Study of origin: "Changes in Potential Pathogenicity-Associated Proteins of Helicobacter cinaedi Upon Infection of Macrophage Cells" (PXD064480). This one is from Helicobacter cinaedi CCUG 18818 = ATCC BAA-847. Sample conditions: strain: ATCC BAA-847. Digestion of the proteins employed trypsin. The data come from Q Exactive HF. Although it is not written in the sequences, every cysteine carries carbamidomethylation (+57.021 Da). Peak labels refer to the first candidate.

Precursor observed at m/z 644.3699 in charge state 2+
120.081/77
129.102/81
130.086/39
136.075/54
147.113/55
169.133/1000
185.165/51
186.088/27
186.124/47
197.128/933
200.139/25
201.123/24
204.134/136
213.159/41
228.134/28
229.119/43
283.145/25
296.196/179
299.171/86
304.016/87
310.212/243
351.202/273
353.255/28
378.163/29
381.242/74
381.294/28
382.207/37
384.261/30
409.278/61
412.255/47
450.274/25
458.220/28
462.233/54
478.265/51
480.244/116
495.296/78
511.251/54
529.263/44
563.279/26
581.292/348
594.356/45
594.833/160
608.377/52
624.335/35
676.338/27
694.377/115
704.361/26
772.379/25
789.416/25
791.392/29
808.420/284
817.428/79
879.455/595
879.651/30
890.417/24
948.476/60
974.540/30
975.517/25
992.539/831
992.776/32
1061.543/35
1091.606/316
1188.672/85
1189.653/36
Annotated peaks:
147.113: y1+
204.134: y2+
351.202: y3+
480.244: y4+
581.292: y5+
694.377: y6+
808.420: y7+
879.455: y8+
992.539: y9+
1091.606: y10+
594.833: y11++
197.128: b2+
296.196: b3+
409.278: b4+
594.356: b6+
129.102: y1-H2O+
130.086: y1-NH3+
186.124: y2-H2O+
462.233: y4-H2O+
563.279: y5-H2O+
791.392: y7-NH3+
975.517: y9-NH3+
169.133: a2+
185.165: int(VL-CO)
186.088: int(AN)
200.139: int(NI-CO)
213.159: int(VL)
228.134: int(NI)
299.171: int(LAN)
310.212: int(PVL)
378.163: int(TEF)
412.255: int(LANI)
458.220: int(NITE)
608.377: int(PVLANI)
120.081: immonium F
Possible peptides:
1. VPVLANITEFGK	0.99
Theoretical neutral mass: 1286.7234 Da
Precursor error: +1.4 ppm
Explained intensity: 84%
Backbone bonds with an ion: 11 of 11
Protein: 2-methylisocitrate lyase (prpB, A0AAI8MNY6)
Location: 202-213
Protein's organism: Helicobacter cinaedi
Order not fixed by the main ion series: none